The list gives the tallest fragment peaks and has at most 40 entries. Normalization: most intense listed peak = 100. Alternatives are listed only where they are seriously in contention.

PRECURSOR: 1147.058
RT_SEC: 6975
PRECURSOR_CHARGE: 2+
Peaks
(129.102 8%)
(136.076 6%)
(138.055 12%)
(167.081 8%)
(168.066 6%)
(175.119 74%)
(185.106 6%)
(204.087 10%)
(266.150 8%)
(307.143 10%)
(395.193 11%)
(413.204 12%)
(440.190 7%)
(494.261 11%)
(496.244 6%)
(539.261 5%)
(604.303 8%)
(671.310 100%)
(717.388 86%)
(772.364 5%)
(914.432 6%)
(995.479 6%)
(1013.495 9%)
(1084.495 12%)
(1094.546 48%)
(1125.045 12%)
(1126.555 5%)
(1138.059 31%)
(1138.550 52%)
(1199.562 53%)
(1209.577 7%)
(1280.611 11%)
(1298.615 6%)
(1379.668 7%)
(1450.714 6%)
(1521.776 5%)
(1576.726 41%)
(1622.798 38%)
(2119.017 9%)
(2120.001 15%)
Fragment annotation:
175.119: y1
604.303: y5
717.388: y6
995.479: y8
1094.546: y9
1209.577: y10
1280.611: y11
1379.668: y12
1450.714: y13
1622.798: y15
185.106: b1
671.310: b7
772.364: b8
914.432: b10
1013.495: b11
1199.562: b13
1576.726: b16
440.190: b5-17
539.261: b6-17
1138.059: p-18^2+
1138.550: p-17^2+
136.076: immonium Y
Call: [Formyl]-RGTGGVDTAAVADVYDISNIDR (probable)
Explained intensity: 79%
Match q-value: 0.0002
Source protein: Creatine kinase S-type, mitochondrial (Ckmt2, Q6P8J7)
Location: 354-375

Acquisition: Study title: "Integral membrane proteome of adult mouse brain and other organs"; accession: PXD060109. The origin of the sample is Mus musculus. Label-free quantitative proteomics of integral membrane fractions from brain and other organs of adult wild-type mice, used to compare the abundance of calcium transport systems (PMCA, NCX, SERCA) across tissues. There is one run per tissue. Conditions of this sample: genotype: wild type; material: skeletal muscle; extract: integral membrane fraction (carbonate-extracted); time: adult. Protein cleavage by trypsin.